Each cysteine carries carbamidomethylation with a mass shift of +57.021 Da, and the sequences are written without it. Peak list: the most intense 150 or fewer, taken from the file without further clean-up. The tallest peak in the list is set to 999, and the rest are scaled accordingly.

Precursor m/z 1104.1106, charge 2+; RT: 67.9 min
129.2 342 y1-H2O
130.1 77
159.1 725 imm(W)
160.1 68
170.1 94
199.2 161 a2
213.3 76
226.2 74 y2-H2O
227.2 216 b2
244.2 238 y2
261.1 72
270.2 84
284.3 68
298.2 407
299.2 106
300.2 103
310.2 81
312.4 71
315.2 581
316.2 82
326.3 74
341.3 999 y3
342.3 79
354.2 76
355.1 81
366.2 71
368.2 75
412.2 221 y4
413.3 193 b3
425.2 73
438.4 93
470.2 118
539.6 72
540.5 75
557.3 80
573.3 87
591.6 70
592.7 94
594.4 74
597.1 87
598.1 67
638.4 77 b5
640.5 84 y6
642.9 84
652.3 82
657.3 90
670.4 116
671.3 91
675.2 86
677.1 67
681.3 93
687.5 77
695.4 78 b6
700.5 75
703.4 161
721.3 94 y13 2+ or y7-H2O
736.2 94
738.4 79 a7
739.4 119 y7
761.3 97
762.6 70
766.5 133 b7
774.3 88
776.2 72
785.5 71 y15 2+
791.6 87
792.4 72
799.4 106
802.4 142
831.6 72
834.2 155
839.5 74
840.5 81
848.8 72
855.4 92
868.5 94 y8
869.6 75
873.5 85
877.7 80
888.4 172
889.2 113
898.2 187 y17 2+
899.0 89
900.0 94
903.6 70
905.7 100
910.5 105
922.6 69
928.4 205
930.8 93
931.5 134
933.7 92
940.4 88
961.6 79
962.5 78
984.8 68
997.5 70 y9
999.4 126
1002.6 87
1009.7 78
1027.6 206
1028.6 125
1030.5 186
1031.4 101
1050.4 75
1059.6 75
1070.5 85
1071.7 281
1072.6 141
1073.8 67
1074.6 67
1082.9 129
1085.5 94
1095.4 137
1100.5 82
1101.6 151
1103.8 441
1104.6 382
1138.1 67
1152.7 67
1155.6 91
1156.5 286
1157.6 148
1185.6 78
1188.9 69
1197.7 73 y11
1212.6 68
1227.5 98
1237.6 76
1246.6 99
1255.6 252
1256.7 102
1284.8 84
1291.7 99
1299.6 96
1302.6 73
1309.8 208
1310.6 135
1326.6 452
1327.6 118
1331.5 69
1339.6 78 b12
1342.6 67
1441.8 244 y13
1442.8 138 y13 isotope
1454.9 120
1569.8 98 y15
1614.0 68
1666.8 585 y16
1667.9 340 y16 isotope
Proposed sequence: ILWKPGAPFSIEEVEVAPPK
How sure: 99%
Other candidates: none
Monoisotopic mass: 2206.2038 Da
Error: +1.3 ppm
Bond coverage: 14 of 19
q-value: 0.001
Protein match: Alcohol dehydrogenase 6 (ADH6, P28332)
Position in protein: 14-33

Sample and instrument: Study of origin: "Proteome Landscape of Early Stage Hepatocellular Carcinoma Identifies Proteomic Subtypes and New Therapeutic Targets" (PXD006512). This sample is of Homo sapiens origin. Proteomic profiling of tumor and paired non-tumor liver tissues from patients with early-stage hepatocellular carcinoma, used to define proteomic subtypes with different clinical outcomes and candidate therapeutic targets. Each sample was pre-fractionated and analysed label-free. For digestion, trypsin was used. Tandem mass spectra were obtained on Orbitrap Fusion by means of HCD fragmentation. Expect fragment mass errors of up to 0.5 m/z.